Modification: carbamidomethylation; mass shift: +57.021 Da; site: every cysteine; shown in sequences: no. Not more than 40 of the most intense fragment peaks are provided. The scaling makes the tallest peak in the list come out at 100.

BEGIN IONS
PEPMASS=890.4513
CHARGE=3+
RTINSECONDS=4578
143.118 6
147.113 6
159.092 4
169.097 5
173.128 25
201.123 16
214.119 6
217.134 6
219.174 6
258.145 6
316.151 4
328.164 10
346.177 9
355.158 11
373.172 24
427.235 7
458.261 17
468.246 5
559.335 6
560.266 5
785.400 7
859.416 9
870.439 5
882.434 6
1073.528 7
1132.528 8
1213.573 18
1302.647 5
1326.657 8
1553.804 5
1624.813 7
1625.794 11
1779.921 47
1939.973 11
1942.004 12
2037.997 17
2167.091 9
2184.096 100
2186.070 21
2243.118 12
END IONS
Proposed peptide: SLDGIPFTVDAGGLIHCIEDFHKK
Chance of being right: 0.99
Chemical formula: C120H185N31O36S | Explained intensity: 56% | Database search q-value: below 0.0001 | Protein match: Lipoma-preferred partner (LPP, Q93052) | Residues: 508-531
Fragment annotation: y1 at 147.113, a2 at 173.128, b2 at 201.123, b3 at 316.151, int PFT-H2O at 328.164, int PFT at 346.177, b4-H2O at 355.158, b4 at 373.172, b5-H2O at 468.246, y4 at 559.335, y6-H2O at 785.400, y15++ at 870.439, y9 at 1213.573, y10 at 1326.657, y13 at 1553.804, y14 at 1624.813, y17 at 1939.973, y19-NH3 at 2167.091, y19 at 2184.096

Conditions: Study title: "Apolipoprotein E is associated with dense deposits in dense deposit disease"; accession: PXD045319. Species: Homo sapiens. Sample details: material: laser-microdissected glomeruli (FFPE kidney biopsy); clinical group: C3 glomerulonephritis. Peptides were generated by digestion with trypsin.